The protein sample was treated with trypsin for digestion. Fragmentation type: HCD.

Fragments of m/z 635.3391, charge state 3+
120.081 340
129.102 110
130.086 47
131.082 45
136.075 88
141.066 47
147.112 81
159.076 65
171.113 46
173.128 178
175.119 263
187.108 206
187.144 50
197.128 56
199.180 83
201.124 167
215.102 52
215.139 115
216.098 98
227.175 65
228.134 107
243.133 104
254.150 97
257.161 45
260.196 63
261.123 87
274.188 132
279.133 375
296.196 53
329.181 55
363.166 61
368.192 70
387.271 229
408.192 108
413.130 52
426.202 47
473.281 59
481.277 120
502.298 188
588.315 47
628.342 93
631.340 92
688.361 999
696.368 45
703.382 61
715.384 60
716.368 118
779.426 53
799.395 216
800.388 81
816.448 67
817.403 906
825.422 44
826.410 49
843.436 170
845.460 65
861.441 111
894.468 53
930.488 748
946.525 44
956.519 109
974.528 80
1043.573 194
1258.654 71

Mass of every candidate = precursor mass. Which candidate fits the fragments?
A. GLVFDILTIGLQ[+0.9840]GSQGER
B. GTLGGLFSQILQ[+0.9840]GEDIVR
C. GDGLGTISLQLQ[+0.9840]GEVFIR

GTLGGLFSQILQ[+0.9840]GEDIVR, labeled B. Matched b and y ions stand at 2 for A, 14 for B and 1 for C.

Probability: 99%
Marked peaks: 175.119 is y1 +R; 274.188 is y2 +V; 387.271 is y3 +I; 502.298 is y4 +D; 631.340 is y5 +E; 688.361 is y6 +G; 817.403 is y7 +Q[+0.9840]; 930.488 is y8 +L; 1043.573 is y9 +I; 1258.654 is y11 +SQ; 159.076 is b2 +GT; 329.181 is b4 +LG; 861.441 is b9; 974.528 is b10 +I; 257.161 is y2-NH3; 799.395 is y7-H2O; 141.066 is b2-H2O; 254.150 is b3-H2O; 368.192 is b5-H2O; 481.277 is b6-H2O; 628.342 is b7-H2O; 843.436 is b9-H2O; 956.519 is b10-H2O; 131.082 is a2; 171.113 is int. LG; 187.144 is int. TL-CO; 197.128 is int. TL-H2O; 199.180 is int. IL-CO; 215.139 is int. TL; 216.098 is int. SQ; 227.175 is int. IL; 228.134 is int. LGG; 243.133 is int. LQ[+0.9840]; 363.166 is int. FSQ; 120.081 is Imm-F